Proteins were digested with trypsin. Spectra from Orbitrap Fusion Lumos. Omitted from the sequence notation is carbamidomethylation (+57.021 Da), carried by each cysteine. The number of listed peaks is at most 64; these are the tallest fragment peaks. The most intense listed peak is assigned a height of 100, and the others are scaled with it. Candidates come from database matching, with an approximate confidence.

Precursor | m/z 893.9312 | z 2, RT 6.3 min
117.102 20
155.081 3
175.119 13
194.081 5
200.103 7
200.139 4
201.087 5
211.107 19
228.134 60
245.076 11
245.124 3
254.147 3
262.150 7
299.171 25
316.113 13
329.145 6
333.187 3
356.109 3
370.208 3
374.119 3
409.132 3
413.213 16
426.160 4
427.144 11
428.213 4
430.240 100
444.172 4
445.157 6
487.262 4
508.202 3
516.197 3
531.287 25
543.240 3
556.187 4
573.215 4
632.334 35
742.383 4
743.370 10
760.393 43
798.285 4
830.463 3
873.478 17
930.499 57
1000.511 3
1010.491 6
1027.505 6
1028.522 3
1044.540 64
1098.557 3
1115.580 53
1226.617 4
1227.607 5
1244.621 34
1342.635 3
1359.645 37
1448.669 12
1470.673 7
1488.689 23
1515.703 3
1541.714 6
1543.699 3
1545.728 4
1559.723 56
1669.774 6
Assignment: VQAEDEANGLQTTPASR
Assignment confidence: 99%
Precursor error: -0.8 ppm | Backbone bonds with an ion: 15 of 16 | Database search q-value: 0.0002 | Order not fixed by the main ion series: V1-Q2
Matched peaks:
117.102 20 unknown
155.081 3 unknown
175.119 13 y1
194.081 5 unknown
200.103 7 int QA
200.139 4 a2
201.087 5 int AE
211.107 19 b2-NH3
228.134 60 b2
245.076 11 int ED
245.124 3 y2-NH3
254.147 3 unknown
262.150 7 y2
299.171 25 b3
316.113 13 int AED
329.145 6 int QAE
333.187 3 y3
356.109 3 int EDE-H2O
370.208 3 unknown
374.119 3 int EDE
409.132 3 unknown
413.213 16 y4-NH3
426.160 4 unknown
427.144 11 unknown
428.213 4 b4
430.240 100 y4
444.172 4 int QAED
445.157 6 int AEDE
487.262 4 unknown
508.202 3 unknown
516.197 3 unknown
531.287 25 y5
543.240 3 b5
556.187 4 unknown
573.215 4 unknown
632.334 35 y6
742.383 4 y7-H2O
743.370 10 y7-NH3
760.393 43 y7
798.285 4 unknown
830.463 3 unknown
873.478 17 y8
930.499 57 y9
1000.511 3 unknown
1010.491 6 unknown
1027.505 6 y10-NH3
1028.522 3 unknown
1044.540 64 y10
1098.557 3 y11-NH3
1115.580 53 y11
1226.617 4 y12-H2O
1227.607 5 unknown
1244.621 34 y12
1342.635 3 unknown
1359.645 37 y13
1448.669 12 unknown
1470.673 7 y14-H2O
1488.689 23 y14
1515.703 3 unknown
1541.714 6 y15-H2O
1543.699 3 unknown
1545.728 4 unknown
1559.723 56 y15
1669.774 6 y16-H2O